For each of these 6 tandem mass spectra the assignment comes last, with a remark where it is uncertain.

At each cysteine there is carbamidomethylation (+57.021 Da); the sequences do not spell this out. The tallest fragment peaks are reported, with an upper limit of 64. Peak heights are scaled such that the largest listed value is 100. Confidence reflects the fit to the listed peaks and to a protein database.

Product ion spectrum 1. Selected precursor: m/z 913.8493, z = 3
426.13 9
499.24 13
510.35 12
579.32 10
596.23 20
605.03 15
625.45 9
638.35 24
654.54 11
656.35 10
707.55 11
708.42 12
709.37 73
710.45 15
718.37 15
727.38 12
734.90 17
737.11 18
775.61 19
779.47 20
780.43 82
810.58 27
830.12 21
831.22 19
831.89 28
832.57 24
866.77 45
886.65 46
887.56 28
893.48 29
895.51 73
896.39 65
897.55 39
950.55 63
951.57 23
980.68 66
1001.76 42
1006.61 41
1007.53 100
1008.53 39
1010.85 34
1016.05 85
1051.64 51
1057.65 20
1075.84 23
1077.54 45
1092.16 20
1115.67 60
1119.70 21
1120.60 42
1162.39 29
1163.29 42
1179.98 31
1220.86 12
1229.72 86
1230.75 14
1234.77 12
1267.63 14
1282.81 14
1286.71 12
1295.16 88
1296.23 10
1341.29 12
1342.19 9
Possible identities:
* K(+4.03)LAYVAAGDLAPINAFIGGLAAQEVMK(+4.03) (prob. 99%)
PTMs: a SILAC label on K1 and a SILAC label on K27 | Calculated monoisotopic mass: 2738.5281 Da
Ion assignments:
426.13 9 unassigned
499.24 13 unassigned
510.35 12 y4
579.32 10 b5
596.23 20 unassigned
605.03 15 unassigned
625.45 9 unassigned
638.35 24 y5
654.54 11 unassigned
656.35 10 unassigned
707.55 11 unassigned
708.42 12 unassigned
709.37 73 y6
710.45 15 y6 13C
718.37 15 unassigned
727.38 12 y14 2+
734.90 17 unassigned
737.11 18 b15 2+
775.61 19 unassigned
779.47 20 unassigned
780.43 82 y7
810.58 27 b16 2+
830.12 21 unassigned
831.22 19 unassigned
831.89 28 y16 2+
832.57 24 unassigned
866.77 45 unassigned
886.65 46 b18-H2O 2+
887.56 28 unassigned
893.48 29 y8 or b9
895.51 73 b18 2+
896.39 65 unassigned
897.55 39 unassigned
950.55 63 y9
951.57 23 y9 13C
980.68 66 b20 2+
1001.76 42 unassigned
1006.61 41 b10
1007.53 100 y10
1008.53 39 y10 13C
1010.85 34 unassigned
1016.05 85 b21 2+
1051.64 51 b22 2+
1057.65 20 unassigned
1075.84 23 unassigned
1077.54 45 b11
1092.16 20 unassigned
1115.67 60 b23 2+
1119.70 21 unassigned
1120.60 42 y11
1162.39 29 unassigned
1163.29 42 unassigned
1179.98 31 b24 2+
1220.86 12 b25-H2O 2+
1229.72 86 b25 2+
1230.75 14 unassigned
1234.77 12 unassigned
1267.63 14 y12
1282.81 14 unassigned
1286.71 12 unassigned
1295.16 88 b26 2+
1296.23 10 unassigned
1341.29 12 unassigned
1342.19 9 unassigned

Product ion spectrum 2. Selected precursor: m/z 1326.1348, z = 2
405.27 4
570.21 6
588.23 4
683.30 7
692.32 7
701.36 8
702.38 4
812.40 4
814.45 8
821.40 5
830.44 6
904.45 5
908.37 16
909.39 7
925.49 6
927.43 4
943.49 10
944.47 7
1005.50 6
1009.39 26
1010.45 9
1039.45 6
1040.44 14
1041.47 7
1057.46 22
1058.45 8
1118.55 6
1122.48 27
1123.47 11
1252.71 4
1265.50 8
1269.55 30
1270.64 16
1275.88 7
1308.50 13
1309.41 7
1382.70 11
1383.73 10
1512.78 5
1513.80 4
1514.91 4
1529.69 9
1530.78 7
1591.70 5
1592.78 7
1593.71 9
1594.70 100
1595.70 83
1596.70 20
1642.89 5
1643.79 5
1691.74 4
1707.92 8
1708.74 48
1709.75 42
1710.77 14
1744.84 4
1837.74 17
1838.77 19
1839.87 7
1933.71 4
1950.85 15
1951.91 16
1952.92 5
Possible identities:
* LSEEEILENPDLFLTSEATDYGR(+10.01) (prob. 99%)
PTMs: a heavy SILAC label on R23 | Calculated monoisotopic mass: 2650.2525 Da
Ion assignments:
405.27 4 y3
570.21 6 b5-H2O
588.23 4 b5
683.30 7 b6-H2O
692.32 7 y6
701.36 8 b6
702.38 4 b6 13C
812.40 4 unassigned
814.45 8 b7
821.40 5 y7
830.44 6 unassigned
904.45 5 unassigned
908.37 16 y8
909.39 7 y8 13C
925.49 6 b8-H2O
927.43 4 unassigned
943.49 10 b8
944.47 7 b8 13C
1005.50 6 unassigned
1009.39 26 y9
1010.45 9 y9 13C
1039.45 6 b9-H2O
1040.44 14 b9-NH3
1041.47 7 b9-NH3 13C
1057.46 22 b9
1058.45 8 b9 13C
1118.55 6 unassigned
1122.48 27 y10
1123.47 11 y10 13C
1252.71 4 unassigned
1265.50 8 unassigned
1269.55 30 y11 or b11
1270.64 16 unassigned
1275.88 7 unassigned
1308.50 13 unassigned
1309.41 7 unassigned
1382.70 11 y12 or b12
1383.73 10 unassigned
1512.78 5 b13-NH3
1513.80 4 b13-NH3 13C
1514.91 4 unassigned
1529.69 9 b13
1530.78 7 b13 13C
1591.70 5 unassigned
1592.78 7 unassigned
1593.71 9 unassigned
1594.70 100 y14
1595.70 83 y14 13C
1596.70 20 unassigned
1642.89 5 b14
1643.79 5 b14 13C
1691.74 4 y15-NH3
1707.92 8 unassigned
1708.74 48 y15
1709.75 42 y15 13C
1710.77 14 unassigned
1744.84 4 unassigned
1837.74 17 y16
1838.77 19 y16 13C
1839.87 7 unassigned
1933.71 4 unassigned
1950.85 15 y17
1951.91 16 y17 13C
1952.92 5 unassigned

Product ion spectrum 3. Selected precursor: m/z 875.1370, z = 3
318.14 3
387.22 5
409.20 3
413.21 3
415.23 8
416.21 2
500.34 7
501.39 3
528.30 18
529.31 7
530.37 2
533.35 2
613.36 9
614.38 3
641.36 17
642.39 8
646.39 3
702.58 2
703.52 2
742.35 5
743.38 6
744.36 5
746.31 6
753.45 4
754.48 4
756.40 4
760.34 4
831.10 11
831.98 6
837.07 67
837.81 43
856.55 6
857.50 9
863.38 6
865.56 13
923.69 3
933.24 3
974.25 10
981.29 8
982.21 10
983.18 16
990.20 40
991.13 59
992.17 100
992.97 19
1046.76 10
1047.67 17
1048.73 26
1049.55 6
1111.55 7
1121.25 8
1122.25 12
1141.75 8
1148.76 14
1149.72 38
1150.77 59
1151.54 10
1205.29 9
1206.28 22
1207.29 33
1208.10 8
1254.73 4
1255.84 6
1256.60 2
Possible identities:
* IPIGFIPLGETSSLSHTLFAESGNK(+8.01) (prob. 99%)
PTMs: a heavy SILAC label on K25 | Calculated monoisotopic mass: 2622.3785 Da
Ion assignments:
318.14 3 unassigned
387.22 5 unassigned
409.20 3 unassigned
413.21 3 y4
415.23 8 unassigned
416.21 2 unassigned
500.34 7 a5
501.39 3 unassigned
528.30 18 b5
529.31 7 b5 13C
530.37 2 unassigned
533.35 2 unassigned
613.36 9 y6 or b12 2+
614.38 3 unassigned
641.36 17 b6
642.39 8 b6 13C
646.39 3 unassigned
702.58 2 unassigned
703.52 2 unassigned
742.35 5 y7-H2O
743.38 6 unassigned
744.36 5 unassigned
746.31 6 unassigned
753.45 4 unassigned
754.48 4 unassigned
756.40 4 unassigned
760.34 4 y7
831.10 11 unassigned
831.98 6 unassigned
837.07 67 unassigned
837.81 43 y24 3+
856.55 6 unassigned
857.50 9 unassigned
863.38 6 unassigned
865.56 13 unassigned
923.69 3 unassigned
933.24 3 unassigned
974.25 10 y9
981.29 8 unassigned
982.21 10 unassigned
983.18 16 y19-H2O 2+
990.20 40 unassigned
991.13 59 unassigned
992.17 100 y19 2+
992.97 19 unassigned
1046.76 10 unassigned
1047.67 17 unassigned
1048.73 26 y20 2+
1049.55 6 unassigned
1111.55 7 y10
1121.25 8 unassigned
1122.25 12 y21 2+
1141.75 8 unassigned
1148.76 14 unassigned
1149.72 38 b22 2+
1150.77 59 y22 2+
1151.54 10 unassigned
1205.29 9 unassigned
1206.28 22 unassigned
1207.29 33 y23 2+
1208.10 8 unassigned
1254.73 4 unassigned
1255.84 6 y24 2+
1256.60 2 unassigned

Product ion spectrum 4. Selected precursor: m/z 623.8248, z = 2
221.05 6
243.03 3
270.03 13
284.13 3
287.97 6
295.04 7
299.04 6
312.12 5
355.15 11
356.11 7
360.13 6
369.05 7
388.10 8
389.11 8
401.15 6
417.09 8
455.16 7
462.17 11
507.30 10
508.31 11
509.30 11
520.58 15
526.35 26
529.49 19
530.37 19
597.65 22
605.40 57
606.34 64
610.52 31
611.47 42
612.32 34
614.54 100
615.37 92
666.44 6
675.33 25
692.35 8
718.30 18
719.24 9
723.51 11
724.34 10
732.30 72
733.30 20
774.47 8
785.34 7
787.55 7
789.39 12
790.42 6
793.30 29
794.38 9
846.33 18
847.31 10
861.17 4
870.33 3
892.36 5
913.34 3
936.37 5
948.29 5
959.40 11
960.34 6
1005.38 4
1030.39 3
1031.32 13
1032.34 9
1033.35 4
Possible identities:
* STVLQQQYNR(+10.01) (prob. 95%)
PTMs: a heavy SILAC label on R10 | Calculated monoisotopic mass: 1245.6341 Da
Ion assignments:
221.05 6 unassigned
243.03 3 unassigned
270.03 13 b3-H2O
284.13 3 unassigned
287.97 6 b3
295.04 7 unassigned
299.04 6 y2
312.12 5 unassigned
355.15 11 unassigned
356.11 7 unassigned
360.13 6 unassigned
369.05 7 unassigned
388.10 8 unassigned
389.11 8 unassigned
401.15 6 b4
417.09 8 unassigned
455.16 7 unassigned
462.17 11 y3
507.30 10 unassigned
508.31 11 unassigned
509.30 11 unassigned
520.58 15 unassigned
526.35 26 unassigned
529.49 19 unassigned
530.37 19 unassigned
597.65 22 unassigned
605.40 57 unassigned
606.34 64 unassigned
610.52 31 unassigned
611.47 42 unassigned
612.32 34 unassigned
614.54 100 precursor-H2O 2+
615.37 92 unassigned
666.44 6 unassigned
675.33 25 unassigned
692.35 8 unassigned
718.30 18 y5
719.24 9 y5 13C
723.51 11 unassigned
724.34 10 unassigned
732.30 72 unassigned
733.30 20 unassigned
774.47 8 unassigned
785.34 7 b7
787.55 7 unassigned
789.39 12 unassigned
790.42 6 unassigned
793.30 29 unassigned
794.38 9 unassigned
846.33 18 y6
847.31 10 y6 13C
861.17 4 unassigned
870.33 3 unassigned
892.36 5 unassigned
913.34 3 unassigned
936.37 5 unassigned
948.29 5 b8
959.40 11 y7
960.34 6 y7 13C
1005.38 4 unassigned
1030.39 3 unassigned
1031.32 13 unassigned
1032.34 9 unassigned
1033.35 4 unassigned

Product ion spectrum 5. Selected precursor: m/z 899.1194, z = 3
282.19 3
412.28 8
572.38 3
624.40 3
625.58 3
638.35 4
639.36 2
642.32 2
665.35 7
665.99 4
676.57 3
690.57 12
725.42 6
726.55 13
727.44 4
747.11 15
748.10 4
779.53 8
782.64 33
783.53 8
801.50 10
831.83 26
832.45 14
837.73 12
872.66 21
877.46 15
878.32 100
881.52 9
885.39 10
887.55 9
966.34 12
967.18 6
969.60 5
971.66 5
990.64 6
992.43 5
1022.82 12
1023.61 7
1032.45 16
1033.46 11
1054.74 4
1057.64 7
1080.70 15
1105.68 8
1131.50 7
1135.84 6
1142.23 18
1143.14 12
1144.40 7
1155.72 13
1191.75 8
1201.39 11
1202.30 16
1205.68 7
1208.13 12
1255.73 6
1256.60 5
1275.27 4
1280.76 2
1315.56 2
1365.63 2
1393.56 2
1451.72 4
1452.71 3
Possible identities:
* ALEATTEHIRQ(+0.98)ELAVFCSPEPPAK (prob. 80%)
* ALEATTEHIR(+0.98)QELAVFCSPEPPAK (prob. 10%)
The doubt is over which residue is modified.
Ion assignments (first sequence):
282.19 3 unassigned
412.28 8 y4
572.38 3 unassigned
624.40 3 unassigned
625.58 3 unassigned
638.35 4 y6
639.36 2 y6 13C
642.32 2 unassigned
665.35 7 unassigned
665.99 4 unassigned
676.57 3 unassigned
690.57 12 b12 2+
725.42 6 y7
726.55 13 unassigned
727.44 4 unassigned
747.11 15 b13 2+
748.10 4 unassigned
779.53 8 unassigned
782.64 33 b14 2+
783.53 8 unassigned
801.50 10 unassigned
831.83 26 unassigned
832.45 14 b15 2+
837.73 12 y22 3+
872.66 21 unassigned
877.46 15 unassigned
878.32 100 unassigned
881.52 9 unassigned
885.39 10 y8
887.55 9 unassigned
966.34 12 b9
967.18 6 b9 13C
969.60 5 unassigned
971.66 5 unassigned
990.64 6 y17 2+
992.43 5 unassigned
1022.82 12 unassigned
1023.61 7 unassigned
1032.45 16 y9
1033.46 11 y9 13C
1054.74 4 unassigned
1057.64 7 unassigned
1080.70 15 unassigned
1105.68 8 unassigned
1131.50 7 y10
1135.84 6 unassigned
1142.23 18 b20 2+
1143.14 12 unassigned
1144.40 7 unassigned
1155.72 13 unassigned
1191.75 8 unassigned
1201.39 11 unassigned
1202.30 16 y11
1205.68 7 unassigned
1208.13 12 unassigned
1255.73 6 unassigned
1256.60 5 unassigned
1275.27 4 b23 2+
1280.76 2 unassigned
1315.56 2 y12
1365.63 2 unassigned
1393.56 2 unassigned
1451.72 4 unassigned
1452.71 3 unassigned

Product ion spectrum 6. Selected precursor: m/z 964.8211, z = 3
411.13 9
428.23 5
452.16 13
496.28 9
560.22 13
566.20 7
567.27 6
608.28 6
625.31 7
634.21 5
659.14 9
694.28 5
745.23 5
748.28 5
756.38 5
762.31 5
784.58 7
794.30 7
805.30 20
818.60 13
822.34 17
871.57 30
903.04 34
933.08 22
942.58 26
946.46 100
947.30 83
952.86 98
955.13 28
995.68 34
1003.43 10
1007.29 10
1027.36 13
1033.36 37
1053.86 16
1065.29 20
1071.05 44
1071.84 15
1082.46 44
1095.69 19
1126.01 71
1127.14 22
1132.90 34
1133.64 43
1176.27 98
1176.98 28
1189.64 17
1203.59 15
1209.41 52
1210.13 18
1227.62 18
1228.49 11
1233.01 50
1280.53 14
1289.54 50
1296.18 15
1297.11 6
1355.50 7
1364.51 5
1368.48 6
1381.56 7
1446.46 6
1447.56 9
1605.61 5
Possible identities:
* QWLLTSGTTEANAWKSTLVGHDTFTK (prob. 90%)
PTMs: none | Calculated monoisotopic mass: 2891.4454 Da
Ion assignments:
411.13 9 b3-NH3
428.23 5 b3
452.16 13 unassigned
496.28 9 y4
560.22 13 unassigned
566.20 7 unassigned
567.27 6 unassigned
608.28 6 unassigned
625.31 7 b5-NH3
634.21 5 unassigned
659.14 9 unassigned
694.28 5 unassigned
745.23 5 unassigned
748.28 5 y6
756.38 5 unassigned
762.31 5 unassigned
784.58 7 unassigned
794.30 7 unassigned
805.30 20 y7
818.60 13 unassigned
822.34 17 unassigned
871.57 30 unassigned
903.04 34 unassigned
933.08 22 unassigned
942.58 26 unassigned
946.46 100 unassigned
947.30 83 unassigned
952.86 98 y17 2+
955.13 28 unassigned
995.68 34 unassigned
1003.43 10 y18 2+
1007.29 10 unassigned
1027.36 13 unassigned
1033.36 37 unassigned
1053.86 16 y19 2+
1065.29 20 unassigned
1071.05 44 unassigned
1071.84 15 unassigned
1082.46 44 y20 2+
1095.69 19 unassigned
1126.01 71 y21 2+
1127.14 22 unassigned
1132.90 34 unassigned
1133.64 43 unassigned
1176.27 98 y22 2+
1176.98 28 unassigned
1189.64 17 unassigned
1203.59 15 unassigned
1209.41 52 unassigned
1210.13 18 unassigned
1227.62 18 unassigned
1228.49 11 unassigned
1233.01 50 y23 2+
1280.53 14 unassigned
1289.54 50 y24 2+
1296.18 15 unassigned
1297.11 6 unassigned
1355.50 7 unassigned
1364.51 5 unassigned
1368.48 6 unassigned
1381.56 7 unassigned
1446.46 6 unassigned
1447.56 9 unassigned
1605.61 5 unassigned

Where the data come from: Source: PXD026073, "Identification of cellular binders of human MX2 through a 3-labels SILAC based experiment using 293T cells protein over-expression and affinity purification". The sample was obtained from Homo sapiens. SILAC-labelled 293T cells transfected with tagged constructs; streptavidin affinity purification; pooled samples on SDS-PAGE, in-gel trypsin digestion; nanoLC C18 reversed phase, Orbitrap Velos Pro, data-dependent Top20 CID. Digestion enzyme: trypsin. Source instrument: LTQ Orbitrap Velos. Fragment tolerance: 0.5 m/z.